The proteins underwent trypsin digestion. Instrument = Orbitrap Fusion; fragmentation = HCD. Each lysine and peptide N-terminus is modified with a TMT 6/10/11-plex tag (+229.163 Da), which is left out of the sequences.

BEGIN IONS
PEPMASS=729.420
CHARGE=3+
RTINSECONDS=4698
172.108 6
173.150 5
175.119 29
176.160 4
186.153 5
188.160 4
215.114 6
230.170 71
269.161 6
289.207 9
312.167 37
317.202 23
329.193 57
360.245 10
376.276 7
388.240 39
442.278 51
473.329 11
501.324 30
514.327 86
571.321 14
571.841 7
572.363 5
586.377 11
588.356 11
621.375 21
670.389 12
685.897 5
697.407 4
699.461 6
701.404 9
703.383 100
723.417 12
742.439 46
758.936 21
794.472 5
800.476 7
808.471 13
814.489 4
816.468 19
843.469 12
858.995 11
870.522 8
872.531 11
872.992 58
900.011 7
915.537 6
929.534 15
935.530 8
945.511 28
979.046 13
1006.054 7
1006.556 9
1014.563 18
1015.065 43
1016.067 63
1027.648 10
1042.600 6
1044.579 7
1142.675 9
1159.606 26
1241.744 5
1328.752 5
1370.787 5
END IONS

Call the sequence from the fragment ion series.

Neutral mass 2185.238 Da (precursor m/z 729.420, 3+).

y series, C-terminal residue first, counted from water plus a proton (19.018):
y1 175.119: +156.101 = R
y3 329.193: +154.074 = possibly G + P
y4 442.278: +113.085 = L/I
y5 571.321: +129.043 = E
y6 670.389: +99.068 = V
y7 1027.648: +357.259 = K(+229.16)
y8 1142.675: +115.027 = D
y9 1241.744: +99.069 = V
y10 1370.787: +129.043 = E
Step from the final y ion to the whole peptide (MH+): 815.46 = a gap, left open

The b series goes from the N-terminus, and its starting value is a proton (1.007):
b1 317.202: +316.195 = S with the terminal +229.16
b2 388.240: +71.038 = A
b3 501.324: +113.084 = L/I
b4 588.356: +87.032 = S
b5 703.383: +115.027 = D
b6 816.468: +113.085 = L/I
b7 945.511: +129.043 = E
b8 1044.579: +99.068 = V
b9 1159.606: +115.027 = D

These steps get as far as SALSDLEVDKVEL[154.074]R, leaving the gaps open. L is written for L/I.

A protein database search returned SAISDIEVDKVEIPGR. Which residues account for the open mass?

- PG: calculated 154.074, observed 154.074
Calculated mass 2185.236 Da; observed 2185.238 Da.

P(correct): 99%
Assigned peaks: y1 at 175.119, y3 at 329.193, y4 at 442.278, y5 at 571.321, y6 at 670.389, y7 at 1027.648, y7^2 at 514.327, y8 at 1142.675, y8^2 at 571.841, y9 at 1241.744, y9^2 at 621.375, y10 at 1370.787, y10^2 at 685.897, y11^2 at 742.439, y13^2 at 843.469, y14^2 at 900.011, y15^2 at 935.530, b1 at 317.202, b2 at 388.240, b3 at 501.324, b4 at 588.356, b5 at 703.383, b6 at 816.468, b7 at 945.511, b8 at 1044.579, b9 at 1159.606, b10^2 at 758.936, b11^2 at 808.471, b12^2 at 872.992, b13^2 at 929.534, y2-NH3 at 215.114, y3-NH3 at 312.167, a1 at 289.207, a2 at 360.245, a3 at 473.329, precursor-H2O^3 at 723.417, internal VDK at 572.363, internal KVE at 586.377, internal KVEI at 699.461, internal EVDK at 701.404, tag ion at 230.170